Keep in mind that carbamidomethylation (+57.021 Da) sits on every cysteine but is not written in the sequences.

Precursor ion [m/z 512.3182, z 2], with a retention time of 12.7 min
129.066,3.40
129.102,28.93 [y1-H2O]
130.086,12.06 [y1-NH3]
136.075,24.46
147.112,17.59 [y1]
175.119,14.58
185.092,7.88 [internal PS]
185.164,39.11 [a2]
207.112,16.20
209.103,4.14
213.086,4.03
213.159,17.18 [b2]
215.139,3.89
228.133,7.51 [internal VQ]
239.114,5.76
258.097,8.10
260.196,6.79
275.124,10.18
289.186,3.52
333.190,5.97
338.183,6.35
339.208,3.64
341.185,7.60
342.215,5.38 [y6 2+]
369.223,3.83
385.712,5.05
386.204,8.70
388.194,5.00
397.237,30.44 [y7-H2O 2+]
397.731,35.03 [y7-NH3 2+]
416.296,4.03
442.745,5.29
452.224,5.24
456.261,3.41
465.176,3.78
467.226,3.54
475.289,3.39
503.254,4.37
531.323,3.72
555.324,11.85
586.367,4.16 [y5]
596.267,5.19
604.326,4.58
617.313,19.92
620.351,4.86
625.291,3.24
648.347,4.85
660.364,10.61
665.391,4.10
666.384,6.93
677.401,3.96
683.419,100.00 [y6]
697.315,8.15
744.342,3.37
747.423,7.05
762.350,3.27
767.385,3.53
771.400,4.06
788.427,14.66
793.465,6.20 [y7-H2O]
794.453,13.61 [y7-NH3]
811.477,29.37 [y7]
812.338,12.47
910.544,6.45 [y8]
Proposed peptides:
1. IVQPSRPVK, 0.99
Modified residues: none; Precursor error: -1.8 ppm; Explained intensity: 53%; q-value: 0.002; Source protein: Chromodomain-helicase-DNA-binding protein 8 (CHD8, Q9HCK8); Location: 238-246; Order taken from the database: S5-V8

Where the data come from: Organism of origin: Homo sapiens. Conditions of this sample: strain: Flp-In 293 T-REx; material: cells; genotype: BirA*-GR3KR SUMOylation-deficient glucocorticoid receptor (K277,293,703R), tetracycline-inducible; treatment: dexamethasone; time: 6 h; extract: Strep-Tactin biotin pull-down. The digest was prepared with trypsin. Recorded with HCD fragmentation (instrument: LTQ Orbitrap Elite).